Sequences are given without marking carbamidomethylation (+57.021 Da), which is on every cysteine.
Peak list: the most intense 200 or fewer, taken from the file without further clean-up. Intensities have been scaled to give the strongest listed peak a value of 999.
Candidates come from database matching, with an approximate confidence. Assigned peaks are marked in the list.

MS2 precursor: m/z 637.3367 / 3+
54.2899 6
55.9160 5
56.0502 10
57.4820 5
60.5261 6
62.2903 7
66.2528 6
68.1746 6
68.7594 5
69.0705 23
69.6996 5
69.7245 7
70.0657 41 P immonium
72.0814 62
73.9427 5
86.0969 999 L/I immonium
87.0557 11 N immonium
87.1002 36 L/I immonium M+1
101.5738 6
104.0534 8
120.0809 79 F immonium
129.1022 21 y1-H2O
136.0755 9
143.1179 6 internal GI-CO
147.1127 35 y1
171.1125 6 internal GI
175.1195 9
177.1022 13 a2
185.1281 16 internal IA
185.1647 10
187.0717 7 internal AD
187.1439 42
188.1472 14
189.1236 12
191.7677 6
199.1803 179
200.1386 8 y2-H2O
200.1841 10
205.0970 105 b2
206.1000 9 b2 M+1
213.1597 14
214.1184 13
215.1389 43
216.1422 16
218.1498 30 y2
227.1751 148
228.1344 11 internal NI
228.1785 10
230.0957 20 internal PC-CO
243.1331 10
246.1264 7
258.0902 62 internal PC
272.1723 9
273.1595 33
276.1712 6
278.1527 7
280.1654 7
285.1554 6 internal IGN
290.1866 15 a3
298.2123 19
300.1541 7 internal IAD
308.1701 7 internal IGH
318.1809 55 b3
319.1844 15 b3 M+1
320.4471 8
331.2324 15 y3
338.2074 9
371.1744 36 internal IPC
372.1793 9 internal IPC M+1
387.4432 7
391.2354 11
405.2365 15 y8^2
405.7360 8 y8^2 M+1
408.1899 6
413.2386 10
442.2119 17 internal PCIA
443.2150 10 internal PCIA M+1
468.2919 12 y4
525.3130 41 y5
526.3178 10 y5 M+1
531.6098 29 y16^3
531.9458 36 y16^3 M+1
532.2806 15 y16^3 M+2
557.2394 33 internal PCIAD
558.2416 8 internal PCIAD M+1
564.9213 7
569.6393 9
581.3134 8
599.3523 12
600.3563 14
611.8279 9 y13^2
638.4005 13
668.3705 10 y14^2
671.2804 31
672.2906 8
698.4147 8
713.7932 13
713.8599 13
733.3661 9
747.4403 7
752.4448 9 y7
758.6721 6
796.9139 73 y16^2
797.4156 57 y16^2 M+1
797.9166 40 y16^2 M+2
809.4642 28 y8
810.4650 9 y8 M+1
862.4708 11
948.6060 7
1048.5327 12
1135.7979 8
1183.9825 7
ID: FGIPCIADGGIGNIGHIAK
Confidence: 99%
Molecular formula: C85H136N24O24S; Explained intensity: 67%; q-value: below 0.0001; Observed mass: 1908.988 Da

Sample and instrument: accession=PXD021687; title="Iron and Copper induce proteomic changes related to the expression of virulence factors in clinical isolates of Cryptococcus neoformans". The material is from Cryptococcus neoformans VNI. The study asks how combined iron and copper exposure changes the cytoplasmic proteome of two clinical isolates of Cryptococcus neoformans var. grubii VNI with high and low pathogenicity. Each isolate was grown in minimal medium with or without 50 µM iron plus 500 µM copper, in four biological replicates, and the conditions were compared by label-free quantitative proteomics. The sample: strain: clinical isolate 2807 (VNI); material: cytoplasmic protein extract of yeast cells; medium: minimal medium. Protease used: trypsin. Instrument used: Q Exactive HF.